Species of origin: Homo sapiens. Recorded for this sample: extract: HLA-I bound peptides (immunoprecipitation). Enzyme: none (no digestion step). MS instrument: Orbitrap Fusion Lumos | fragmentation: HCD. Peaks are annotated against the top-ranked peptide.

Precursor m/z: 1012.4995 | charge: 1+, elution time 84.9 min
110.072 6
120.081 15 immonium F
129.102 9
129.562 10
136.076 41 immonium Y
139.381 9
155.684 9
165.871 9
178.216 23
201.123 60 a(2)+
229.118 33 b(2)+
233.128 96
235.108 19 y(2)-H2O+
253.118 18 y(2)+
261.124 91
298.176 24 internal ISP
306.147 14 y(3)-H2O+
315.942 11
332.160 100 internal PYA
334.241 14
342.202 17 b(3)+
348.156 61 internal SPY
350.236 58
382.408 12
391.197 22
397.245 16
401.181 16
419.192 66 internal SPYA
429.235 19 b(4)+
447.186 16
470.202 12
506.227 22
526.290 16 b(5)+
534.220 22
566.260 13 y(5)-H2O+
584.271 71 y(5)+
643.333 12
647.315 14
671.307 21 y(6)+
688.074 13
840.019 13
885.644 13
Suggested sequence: DLISPYASF
Probability correct: 0.99
Modifications: none
Chemical formula: C48H69N9O15
Backbone bonds with an ion: 5 of 8
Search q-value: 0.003
Source protein: Arf-GAP with Rho-GAP domain, ANK repeat and PH domain-containing protein 3 (ARAP3, Q8WWN8)
Taxon: Homo sapiens
Neutral mass: 1011.492 Da